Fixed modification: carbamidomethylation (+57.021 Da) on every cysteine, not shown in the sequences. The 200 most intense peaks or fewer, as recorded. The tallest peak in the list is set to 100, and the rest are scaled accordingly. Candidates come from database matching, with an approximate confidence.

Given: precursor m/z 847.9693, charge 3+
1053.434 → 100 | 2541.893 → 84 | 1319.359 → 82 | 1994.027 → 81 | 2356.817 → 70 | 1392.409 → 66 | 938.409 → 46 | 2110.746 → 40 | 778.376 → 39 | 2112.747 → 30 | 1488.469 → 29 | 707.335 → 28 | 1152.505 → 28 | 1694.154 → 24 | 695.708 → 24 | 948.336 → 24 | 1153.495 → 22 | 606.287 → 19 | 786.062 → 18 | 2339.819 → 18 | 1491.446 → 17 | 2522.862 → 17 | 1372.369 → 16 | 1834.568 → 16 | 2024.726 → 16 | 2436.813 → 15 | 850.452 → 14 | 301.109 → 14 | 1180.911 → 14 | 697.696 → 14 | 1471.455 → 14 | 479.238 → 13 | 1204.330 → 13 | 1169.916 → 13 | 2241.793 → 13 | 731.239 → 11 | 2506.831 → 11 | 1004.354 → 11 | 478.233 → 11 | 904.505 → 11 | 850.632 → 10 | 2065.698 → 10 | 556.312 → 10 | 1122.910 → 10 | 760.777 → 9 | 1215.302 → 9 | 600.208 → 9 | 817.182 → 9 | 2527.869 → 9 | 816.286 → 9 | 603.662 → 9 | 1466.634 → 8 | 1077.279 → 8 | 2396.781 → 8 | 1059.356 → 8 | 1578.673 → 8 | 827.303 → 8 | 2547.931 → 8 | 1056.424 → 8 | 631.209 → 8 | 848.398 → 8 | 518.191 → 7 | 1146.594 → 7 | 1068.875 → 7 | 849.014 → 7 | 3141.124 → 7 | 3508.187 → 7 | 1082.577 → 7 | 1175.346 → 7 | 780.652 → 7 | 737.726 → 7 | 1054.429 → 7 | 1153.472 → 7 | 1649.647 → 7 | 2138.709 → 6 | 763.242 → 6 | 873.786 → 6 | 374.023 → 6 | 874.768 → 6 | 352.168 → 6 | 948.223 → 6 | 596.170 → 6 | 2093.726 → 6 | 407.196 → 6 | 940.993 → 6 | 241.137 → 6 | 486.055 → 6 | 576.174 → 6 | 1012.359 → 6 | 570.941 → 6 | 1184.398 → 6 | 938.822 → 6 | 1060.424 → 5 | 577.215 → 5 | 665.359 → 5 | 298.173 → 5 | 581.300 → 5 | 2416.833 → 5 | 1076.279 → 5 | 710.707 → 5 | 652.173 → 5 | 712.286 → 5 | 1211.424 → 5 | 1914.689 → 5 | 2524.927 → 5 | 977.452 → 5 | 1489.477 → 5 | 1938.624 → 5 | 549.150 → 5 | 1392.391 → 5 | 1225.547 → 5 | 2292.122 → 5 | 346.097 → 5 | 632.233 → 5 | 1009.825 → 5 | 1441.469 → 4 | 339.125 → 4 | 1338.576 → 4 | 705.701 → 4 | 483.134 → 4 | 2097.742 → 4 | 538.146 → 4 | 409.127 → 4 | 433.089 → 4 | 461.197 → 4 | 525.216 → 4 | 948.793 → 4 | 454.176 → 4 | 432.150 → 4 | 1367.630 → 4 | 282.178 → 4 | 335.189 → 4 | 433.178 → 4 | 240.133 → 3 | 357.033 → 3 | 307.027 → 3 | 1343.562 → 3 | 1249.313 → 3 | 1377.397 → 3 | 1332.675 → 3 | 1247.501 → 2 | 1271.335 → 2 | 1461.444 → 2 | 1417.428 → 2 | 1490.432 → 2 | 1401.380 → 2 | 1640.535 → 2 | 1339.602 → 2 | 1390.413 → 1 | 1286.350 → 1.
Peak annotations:
y3	407.20
y4	478.23
y5	606.29
y6	707.34
y7	778.38
y8	938.41
y9	1053.43
y10	1152.51
y12	1338.58
y13	1466.63
y17^2+	1004.35
y19	2241.79
y20	2356.82
b3	301.11
b7	817.18
b8	948.22
b9	1076.28
b10	1204.33
b11	1319.36
b12	1390.41
y4-NH3	461.20
y20-NH3	2339.82
y20-H2O^2+	1169.92
b13-H2O	1471.46
p	2541.89
y9 isotope	1054.43
Possible sequences:
  NADM(+15.99)SEDMQQDAVDCATQAMEK with a calcium ion in place of two protons (+37.947 Da); the site is not settled (prob. 0.55)
  NADMSEDM(+15.99)QQDAVDCATQAMEK, carrying a calcium ion in place of two protons (+37.947 Da) at an undetermined site (prob. 0.35)
Source protein: Dynein light chain 2, cytoplasmic (Dynll2, Q9D0M5)
Protein positions: 10-31
Protein's organism: Mus musculus
Precursor neutral mass: 2540.886 Da

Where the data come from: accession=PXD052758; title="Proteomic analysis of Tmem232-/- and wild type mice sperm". Derived from Mus musculus. The sample: material: sperm from caudal epididymis; time: 8 weeks old; multiplexed genotypes: Tmem232 knockout and wild type. Digestion protease: trypsin. Note that the instrument was timsTOF Pro. Note that fragments of known charge are reported as if singly charged.